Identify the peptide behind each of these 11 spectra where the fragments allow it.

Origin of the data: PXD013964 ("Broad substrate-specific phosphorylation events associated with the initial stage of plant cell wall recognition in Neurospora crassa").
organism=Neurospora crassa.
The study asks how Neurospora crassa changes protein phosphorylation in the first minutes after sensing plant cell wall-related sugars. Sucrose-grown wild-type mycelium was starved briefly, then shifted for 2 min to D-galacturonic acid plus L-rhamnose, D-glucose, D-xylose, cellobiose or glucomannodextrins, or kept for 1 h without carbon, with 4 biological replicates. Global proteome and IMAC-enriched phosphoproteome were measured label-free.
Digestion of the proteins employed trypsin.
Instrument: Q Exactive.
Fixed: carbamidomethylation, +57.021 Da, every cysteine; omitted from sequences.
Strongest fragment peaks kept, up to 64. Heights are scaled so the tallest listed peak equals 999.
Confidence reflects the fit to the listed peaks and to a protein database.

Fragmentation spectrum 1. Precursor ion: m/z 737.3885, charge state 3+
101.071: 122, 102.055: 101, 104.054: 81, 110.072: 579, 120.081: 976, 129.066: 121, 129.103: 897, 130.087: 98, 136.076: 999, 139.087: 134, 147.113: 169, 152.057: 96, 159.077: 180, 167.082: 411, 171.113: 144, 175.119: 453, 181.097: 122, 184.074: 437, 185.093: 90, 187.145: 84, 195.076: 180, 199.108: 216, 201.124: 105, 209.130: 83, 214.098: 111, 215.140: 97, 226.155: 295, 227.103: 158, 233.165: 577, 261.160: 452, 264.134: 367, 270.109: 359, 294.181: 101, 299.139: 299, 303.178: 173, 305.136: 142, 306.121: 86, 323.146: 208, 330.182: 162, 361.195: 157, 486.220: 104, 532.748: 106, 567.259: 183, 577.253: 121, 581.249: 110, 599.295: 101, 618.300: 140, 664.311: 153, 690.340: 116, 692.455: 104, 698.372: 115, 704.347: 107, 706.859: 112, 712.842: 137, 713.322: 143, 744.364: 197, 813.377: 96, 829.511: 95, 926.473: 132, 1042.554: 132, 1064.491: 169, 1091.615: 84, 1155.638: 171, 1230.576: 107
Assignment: KPTITAASSVIS[Phospho]EKERVEAI selected as M+1
Estimated probability: 55%
Peak labels: 102.055 E immonium, 209.130 b2-17, 226.155 b2, 294.181 y5^2, 618.300 y10-18^2, 698.372 y6-18, 1042.554 y9-98, 1155.638 y10-98

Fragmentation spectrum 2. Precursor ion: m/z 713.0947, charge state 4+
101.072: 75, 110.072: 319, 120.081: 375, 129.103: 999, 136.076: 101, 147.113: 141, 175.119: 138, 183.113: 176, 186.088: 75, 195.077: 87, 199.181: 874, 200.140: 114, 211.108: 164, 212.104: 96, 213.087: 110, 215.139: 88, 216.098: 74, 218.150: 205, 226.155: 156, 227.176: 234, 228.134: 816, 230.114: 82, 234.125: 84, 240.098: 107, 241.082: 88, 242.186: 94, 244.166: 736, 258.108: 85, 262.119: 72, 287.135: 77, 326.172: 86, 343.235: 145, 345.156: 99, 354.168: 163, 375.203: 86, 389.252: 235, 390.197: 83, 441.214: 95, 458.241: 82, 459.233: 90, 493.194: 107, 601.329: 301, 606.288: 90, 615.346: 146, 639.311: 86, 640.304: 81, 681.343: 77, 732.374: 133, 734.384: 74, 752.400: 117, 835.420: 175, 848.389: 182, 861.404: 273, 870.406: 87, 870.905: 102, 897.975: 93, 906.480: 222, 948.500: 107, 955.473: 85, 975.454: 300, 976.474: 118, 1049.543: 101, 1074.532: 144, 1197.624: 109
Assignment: QELANTLLKPS[Phospho]TSSSHVNEMPDLTR selected as M+1
Estimated probability: 30%
Also possible: QELANTLLKPSTS[Phospho]SSHVNEMPDLTR selected as M+1 [20%]; QELANTLLKPST[Phospho]SSSHVNEMPDLTR selected as M+1 [15%]; QELANTLLKPSTSS[Phospho]SHVNEMPDLTR selected as M+1 [15%]
The site of the modification is ambiguous.
Peak labels for the leading candidate: 101.072 a1, 110.072 H immonium, 175.119 y1, 230.114 a2, 240.098 b2-18, 241.082 b2-17, 258.108 b2, 287.135 internal ANT, 326.172 internal PDL, 354.168 b3-17, 389.252 y3, 601.329 y5, 606.288 y10^2, 639.311 b6-18, 640.304 b6-17, 732.374 y6, 752.400 b7-18, 861.404 y7, 870.406 y16-98^2, 870.905 y16-98^2 13C, 975.454 y8, 1074.532 y9

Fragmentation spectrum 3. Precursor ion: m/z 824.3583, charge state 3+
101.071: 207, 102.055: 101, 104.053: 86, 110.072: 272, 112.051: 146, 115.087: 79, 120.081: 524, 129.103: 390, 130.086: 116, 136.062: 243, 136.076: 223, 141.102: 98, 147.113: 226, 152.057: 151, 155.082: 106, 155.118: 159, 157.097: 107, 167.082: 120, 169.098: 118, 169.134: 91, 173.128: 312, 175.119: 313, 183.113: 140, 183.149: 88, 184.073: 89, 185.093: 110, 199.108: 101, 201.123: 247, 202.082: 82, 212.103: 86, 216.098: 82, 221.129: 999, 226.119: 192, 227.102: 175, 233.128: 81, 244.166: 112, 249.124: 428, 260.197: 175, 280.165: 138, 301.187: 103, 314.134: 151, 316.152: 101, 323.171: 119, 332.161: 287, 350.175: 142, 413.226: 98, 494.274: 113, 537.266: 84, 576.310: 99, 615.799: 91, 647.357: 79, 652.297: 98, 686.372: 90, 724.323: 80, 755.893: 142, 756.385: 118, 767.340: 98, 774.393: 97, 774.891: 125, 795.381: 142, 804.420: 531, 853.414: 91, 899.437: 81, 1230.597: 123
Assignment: SLPESPSDPYS[Phospho]PSFSNSEHGLR selected as M+1
Estimated probability: 35%
Also possible: SLPES[Phospho]PSDPYSPSFSNSEHGLR selected as M+1 [15%]; SLPESPS[Phospho]DPYSPSFSNSEHGLR selected as M+1 [5%]
The site of the modification is ambiguous.
Peak labels for the leading candidate: 102.055 E immonium, 110.072 H immonium, 120.081 F immonium, 136.076 Y immonium, 173.128 a2, 175.119 y1, 183.113 b2-18, 201.123 b2, 233.128 y4-17^2, 280.165 b3-18, 314.134 internal PES, 332.161 internal PSF, 615.799 y11^2, 795.381 y7-17, 899.437 y8, 1230.597 y11

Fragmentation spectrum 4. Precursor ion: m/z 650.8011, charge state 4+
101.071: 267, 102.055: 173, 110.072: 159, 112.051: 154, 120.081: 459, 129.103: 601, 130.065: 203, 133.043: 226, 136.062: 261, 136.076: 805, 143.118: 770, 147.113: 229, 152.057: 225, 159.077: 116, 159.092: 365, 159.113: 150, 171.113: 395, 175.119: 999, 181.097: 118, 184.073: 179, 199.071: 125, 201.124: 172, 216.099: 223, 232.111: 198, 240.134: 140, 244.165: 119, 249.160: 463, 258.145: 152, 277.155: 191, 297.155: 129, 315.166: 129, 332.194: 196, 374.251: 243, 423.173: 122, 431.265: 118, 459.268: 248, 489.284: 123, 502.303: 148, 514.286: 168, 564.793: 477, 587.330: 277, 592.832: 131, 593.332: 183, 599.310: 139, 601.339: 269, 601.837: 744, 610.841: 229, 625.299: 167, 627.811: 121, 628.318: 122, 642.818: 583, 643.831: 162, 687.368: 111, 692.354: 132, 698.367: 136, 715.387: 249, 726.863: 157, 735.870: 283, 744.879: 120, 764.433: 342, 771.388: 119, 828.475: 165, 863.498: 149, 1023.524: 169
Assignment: GLSGLSQSNDASVSS[Phospho]PAAERDDAKR selected as M+2
Estimated probability: 90%
Also possible: GLSGLSQSNDASVS[Phospho]SPAAERDDAKR selected as M+2 [5%]
The site of the modification is ambiguous.
Mods: phosphorylation on S15; Matched intensity: 31%; Taxon: Neurospora crassa; Order not fixed by the main ion series: G1-L2, L5-S15, P16-A18, E19-D22, A23-K24
Peak labels for the leading candidate: 101.071 Q immonium, 102.055 E immonium, 143.118 a2, 171.113 b2, 175.119 y1, 240.134 b3-18, 258.145 b3, 297.155 y7^3, 315.166 b4, 374.251 y3, 564.793 y10^2, 642.818 y12-98^2, 692.354 y13-98^2, 735.870 y14-98^2, 771.388 y15-98^2

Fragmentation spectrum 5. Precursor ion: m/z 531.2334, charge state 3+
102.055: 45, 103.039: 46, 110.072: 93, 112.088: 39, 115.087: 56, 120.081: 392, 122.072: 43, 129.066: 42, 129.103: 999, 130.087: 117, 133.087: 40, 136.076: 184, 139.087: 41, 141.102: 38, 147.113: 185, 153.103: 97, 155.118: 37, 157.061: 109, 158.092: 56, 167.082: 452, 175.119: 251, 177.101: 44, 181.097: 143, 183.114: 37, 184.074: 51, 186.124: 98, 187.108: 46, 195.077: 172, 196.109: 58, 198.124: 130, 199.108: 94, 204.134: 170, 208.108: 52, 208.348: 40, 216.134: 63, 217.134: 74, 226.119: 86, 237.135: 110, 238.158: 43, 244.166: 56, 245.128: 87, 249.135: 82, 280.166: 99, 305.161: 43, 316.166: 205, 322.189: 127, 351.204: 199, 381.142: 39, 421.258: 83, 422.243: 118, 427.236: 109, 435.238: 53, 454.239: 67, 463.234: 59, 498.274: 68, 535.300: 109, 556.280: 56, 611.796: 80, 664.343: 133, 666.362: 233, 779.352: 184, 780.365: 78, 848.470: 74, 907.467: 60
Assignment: SS[Phospho]PEGFKDENVFR
Estimated probability: 80%
Also possible: S[Phospho]SPEGFKDENVFR [15%]
The site of the modification is ambiguous.
Taxon: Neurospora crassa
Peak labels for the leading candidate: 102.055 E immonium, 112.088 R-17 immonium, 120.081 F immonium, 157.061 b2-98, 158.092 y1-17, 175.119 y1, 305.161 y2-17, 322.189 y2, 421.258 y3, 454.239 y7^2, 535.300 y4, 556.280 y9^2, 611.796 y10-18^2, 664.343 y5, 907.467 y7

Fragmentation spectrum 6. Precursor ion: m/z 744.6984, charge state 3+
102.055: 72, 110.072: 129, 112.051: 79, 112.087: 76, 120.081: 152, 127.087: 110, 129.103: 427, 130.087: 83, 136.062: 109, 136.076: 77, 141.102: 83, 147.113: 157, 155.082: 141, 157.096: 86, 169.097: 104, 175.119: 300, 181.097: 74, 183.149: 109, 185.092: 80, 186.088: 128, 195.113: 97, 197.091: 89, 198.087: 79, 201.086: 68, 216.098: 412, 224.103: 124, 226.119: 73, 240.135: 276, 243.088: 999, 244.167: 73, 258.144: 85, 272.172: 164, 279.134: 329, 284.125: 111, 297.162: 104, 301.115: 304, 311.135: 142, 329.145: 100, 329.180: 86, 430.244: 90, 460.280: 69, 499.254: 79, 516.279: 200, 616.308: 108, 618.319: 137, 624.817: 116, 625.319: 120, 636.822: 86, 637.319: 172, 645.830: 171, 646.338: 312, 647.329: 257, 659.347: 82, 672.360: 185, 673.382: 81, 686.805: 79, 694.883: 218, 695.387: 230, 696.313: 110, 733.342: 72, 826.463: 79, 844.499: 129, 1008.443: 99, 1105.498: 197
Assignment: IAAT[Phospho]PPPTIIAPSGMDSTASPR selected as M+1
Estimated probability: 80%
Also possible: IAATPPPT[Phospho]IIAPSGMDSTASPR selected as M+1 [10%]
The site of the modification is ambiguous.
Taxon: Neurospora crassa
Peak labels for the leading candidate: 112.087 R-17 immonium, 175.119 y1, 272.172 y2, 430.244 y4, 618.319 y6, 733.342 y7, 844.499 b9-98, 1008.443 y10, 1105.498 y11

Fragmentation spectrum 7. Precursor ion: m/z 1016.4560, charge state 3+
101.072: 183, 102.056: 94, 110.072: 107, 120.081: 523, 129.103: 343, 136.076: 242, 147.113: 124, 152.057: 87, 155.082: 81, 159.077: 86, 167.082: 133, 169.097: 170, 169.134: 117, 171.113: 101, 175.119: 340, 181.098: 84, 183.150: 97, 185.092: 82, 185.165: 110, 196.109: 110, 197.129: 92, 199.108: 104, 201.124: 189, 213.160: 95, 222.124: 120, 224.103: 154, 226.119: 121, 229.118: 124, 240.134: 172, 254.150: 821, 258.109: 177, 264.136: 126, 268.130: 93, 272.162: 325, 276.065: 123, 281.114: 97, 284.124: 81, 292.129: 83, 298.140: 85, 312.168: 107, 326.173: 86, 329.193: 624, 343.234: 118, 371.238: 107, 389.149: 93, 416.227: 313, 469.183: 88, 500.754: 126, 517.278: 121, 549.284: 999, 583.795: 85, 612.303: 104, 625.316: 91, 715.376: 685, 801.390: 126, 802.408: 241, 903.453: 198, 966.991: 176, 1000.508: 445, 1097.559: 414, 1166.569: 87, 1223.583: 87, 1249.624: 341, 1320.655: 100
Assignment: ASLVDCICTGYQELATS[Phospho]PPTSPTTSPGR selected as M+1
Estimated probability: 85%
Mods: phosphorylation on S17; Matched intensity: 66%; Taxon: Neurospora crassa; Order not fixed by the main ion series: A1-S2, V4-S17, P22-T23, P26-G27
Peak labels: 101.072 Q immonium, 102.056 E immonium, 136.076 Y immonium, 155.082 internal PG, 159.077 b2, 167.082 internal SP-18, 171.113 internal PT-28, 175.119 y1, 181.098 internal PT-18, 185.092 internal SP, 185.165 internal LV-28, 199.108 internal PT, 201.124 internal SL, 213.160 internal LV, 254.150 b3-18, 258.109 internal QE, 264.136 internal YQ-28, 272.162 b3, 276.065 internal DC, 292.129 internal YQ, 312.168 y3-17, 329.193 y3, 389.149 internal DCI, 416.227 y4, 500.754 y10^2, 517.278 y5, 549.284 y11^2, 583.795 y12-98^2, 715.376 y7, 802.408 y8, 903.453 y9, 1000.508 y10, 1097.559 y11, 1166.569 y12-98

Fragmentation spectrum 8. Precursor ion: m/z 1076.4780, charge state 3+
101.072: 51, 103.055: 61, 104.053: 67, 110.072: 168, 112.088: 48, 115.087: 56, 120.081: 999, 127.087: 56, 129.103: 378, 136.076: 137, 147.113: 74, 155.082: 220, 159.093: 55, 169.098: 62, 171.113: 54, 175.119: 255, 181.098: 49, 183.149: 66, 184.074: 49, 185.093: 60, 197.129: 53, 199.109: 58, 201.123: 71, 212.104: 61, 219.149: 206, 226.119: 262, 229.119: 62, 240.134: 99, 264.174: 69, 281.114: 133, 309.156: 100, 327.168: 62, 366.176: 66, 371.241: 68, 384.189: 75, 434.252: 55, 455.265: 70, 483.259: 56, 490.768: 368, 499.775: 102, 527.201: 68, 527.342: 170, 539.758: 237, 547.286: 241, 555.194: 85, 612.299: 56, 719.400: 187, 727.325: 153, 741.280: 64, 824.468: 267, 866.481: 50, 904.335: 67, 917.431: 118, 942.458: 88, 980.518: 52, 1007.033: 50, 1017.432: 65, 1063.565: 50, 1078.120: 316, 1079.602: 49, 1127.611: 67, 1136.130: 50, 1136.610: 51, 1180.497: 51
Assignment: MNGDHWYLYITSPTSSLT[Phospho]PPRT[Phospho]PTSSR selected as M+2
Estimated probability: 35%
Also possible: MNGDHWYLYITS[Phospho]PTSSLTPPRT[Phospho]PTSSR selected as M+2 [20%]; MNGDHWYLYITSPTSS[Phospho]LTPPRT[Phospho]PTSSR selected as M+2 [10%]; MNGDHWYLYITSPTS[Phospho]SLTPPRT[Phospho]PTSSR selected as M+2 [10%]
The site of the modification is ambiguous.
Peak labels for the leading candidate: 104.053 M immonium, 110.072 H immonium, 112.088 R-17 immonium, 136.076 Y immonium, 159.093 W immonium, 175.119 y1, 490.768 y9-98^2, 539.758 y9^2, 547.286 y5, 555.194 b5, 741.280 b6, 904.335 b7, 980.518 y9-98, 1017.432 b8, 1180.497 b9

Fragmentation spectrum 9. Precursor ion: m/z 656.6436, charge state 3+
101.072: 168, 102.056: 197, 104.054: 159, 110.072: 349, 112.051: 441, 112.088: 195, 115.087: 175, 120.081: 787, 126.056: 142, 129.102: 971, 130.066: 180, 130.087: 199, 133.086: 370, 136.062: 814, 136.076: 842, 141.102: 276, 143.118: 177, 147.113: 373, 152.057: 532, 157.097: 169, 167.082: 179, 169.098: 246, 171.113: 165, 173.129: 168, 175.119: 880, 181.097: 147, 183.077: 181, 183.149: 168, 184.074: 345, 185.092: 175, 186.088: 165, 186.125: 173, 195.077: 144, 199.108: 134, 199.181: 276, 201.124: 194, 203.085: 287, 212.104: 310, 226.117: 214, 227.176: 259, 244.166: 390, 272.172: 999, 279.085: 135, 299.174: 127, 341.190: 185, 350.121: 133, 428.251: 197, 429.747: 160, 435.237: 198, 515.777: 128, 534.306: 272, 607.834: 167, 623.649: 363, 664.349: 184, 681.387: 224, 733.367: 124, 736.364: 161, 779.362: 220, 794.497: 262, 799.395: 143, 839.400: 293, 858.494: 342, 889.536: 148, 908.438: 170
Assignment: GRTPPGASDSYVPSRS[Phospho]PR selected as M+1
Estimated probability: 55%
Peak labels: 112.088 R-17 immonium, 136.076 Y immonium, 175.119 y1, 226.117 internal PGA, 272.172 y2, 341.190 y3-98, 515.777 y9-98^2, 623.649 p-98^3, 681.387 y6-98, 779.362 y6, 799.395 b16-98^2, 839.400 b9, 908.438 b10-18

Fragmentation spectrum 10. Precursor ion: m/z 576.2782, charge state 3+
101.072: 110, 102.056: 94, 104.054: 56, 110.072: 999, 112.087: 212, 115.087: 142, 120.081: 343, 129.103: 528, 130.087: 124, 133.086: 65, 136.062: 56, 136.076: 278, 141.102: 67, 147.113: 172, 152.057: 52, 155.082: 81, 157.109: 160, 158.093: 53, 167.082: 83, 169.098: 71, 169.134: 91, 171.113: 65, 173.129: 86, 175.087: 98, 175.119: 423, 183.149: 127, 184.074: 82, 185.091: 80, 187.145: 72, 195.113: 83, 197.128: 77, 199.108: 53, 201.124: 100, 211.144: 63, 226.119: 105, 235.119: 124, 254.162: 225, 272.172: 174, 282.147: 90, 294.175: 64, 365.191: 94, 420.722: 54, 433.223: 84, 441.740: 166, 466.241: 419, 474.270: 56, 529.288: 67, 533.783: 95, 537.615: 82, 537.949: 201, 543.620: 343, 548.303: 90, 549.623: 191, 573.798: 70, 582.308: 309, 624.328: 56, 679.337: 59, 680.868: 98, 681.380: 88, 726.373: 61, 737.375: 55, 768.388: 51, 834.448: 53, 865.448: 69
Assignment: RPET[Phospho]PPSPGYHRPR
Estimated probability: 85%
Mods: phosphorylation on T4; Precursor mass error: +1.6 ppm; Matched intensity: 55%; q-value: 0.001; Taxon: Neurospora crassa; Order not fixed by the main ion series: R1-P2, E3-T4, P6-S7, P8-R12
Peak labels: 102.056 E immonium, 110.072 H immonium, 112.087 R-17 immonium, 136.076 Y immonium, 155.082 internal PG, 157.109 y1-18, 158.093 y1-17, 167.082 internal PS-18, 175.119 y1, 185.091 internal PS, 195.113 internal PP, 254.162 b2, 272.172 y2, 282.147 internal PPS, 365.191 b3-18, 433.223 y7-17^2, 441.740 y7^2, 466.241 b4-98, 533.783 y9^2, 543.620 p-98^3, 548.303 y4-17, 573.798 y10-17^2, 582.308 y10^2, 679.337 b12-98^2, 768.388 y6-17, 865.448 y7-17

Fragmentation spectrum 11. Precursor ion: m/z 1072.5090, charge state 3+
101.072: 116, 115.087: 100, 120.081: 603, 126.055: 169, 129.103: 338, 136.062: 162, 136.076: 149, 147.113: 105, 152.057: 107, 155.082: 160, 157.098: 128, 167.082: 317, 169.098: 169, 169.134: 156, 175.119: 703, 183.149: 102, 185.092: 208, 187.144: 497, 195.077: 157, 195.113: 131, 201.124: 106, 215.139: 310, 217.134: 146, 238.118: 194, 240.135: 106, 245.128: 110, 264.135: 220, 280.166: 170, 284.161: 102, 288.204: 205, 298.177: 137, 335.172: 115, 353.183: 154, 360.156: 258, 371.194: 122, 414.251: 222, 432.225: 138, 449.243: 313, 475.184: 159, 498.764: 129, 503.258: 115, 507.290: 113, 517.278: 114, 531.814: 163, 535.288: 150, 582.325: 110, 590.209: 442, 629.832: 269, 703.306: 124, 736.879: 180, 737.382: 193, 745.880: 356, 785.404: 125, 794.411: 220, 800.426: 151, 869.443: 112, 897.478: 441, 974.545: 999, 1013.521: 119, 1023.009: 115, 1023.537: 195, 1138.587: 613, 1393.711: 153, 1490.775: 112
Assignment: TLSS[Phospho]PFDDDIPSIASPPPGTPGSPPTVNVDR selected as M+2
Estimated probability: 50%
Also possible: TLS[Phospho]SPFDDDIPSIASPPPGTPGSPPTVNVDR selected as M+2 [20%]; TLSSPFDDDIPSIAS[Phospho]PPPGTPGSPPTVNVDR selected as M+2 [10%]; TLSSPFDDDIPS[Phospho]IASPPPGTPGSPPTVNVDR selected as M+2 [5%]
The site of the modification is ambiguous.
Taxon: Neurospora crassa
Peak labels for the leading candidate: 120.081 F immonium, 155.082 internal PG, 157.098 internal PS-28, 167.082 internal PS-18, 175.119 y1, 185.092 internal PS, 187.144 a2, 195.113 y3^2, 201.124 internal LS, 215.139 b2, 217.134 internal PF-28, 245.128 internal PF, 280.166 internal IPS-18, 284.161 b3-18, 298.177 internal IPS, 353.183 internal ASPP, 360.156 internal PFD, 371.194 b4-98, 449.243 y8^2, 475.184 internal PFDD, 503.258 y4, 590.209 internal PFDDD, 736.879 y15-18^2, 737.382 y15-18^2 13C, 745.880 y15^2, 785.404 y16-18^2, 794.411 y16^2, 800.426 y7, 897.478 y8, 1013.521 y21-17^2, 1138.587 y11, 1393.711 y14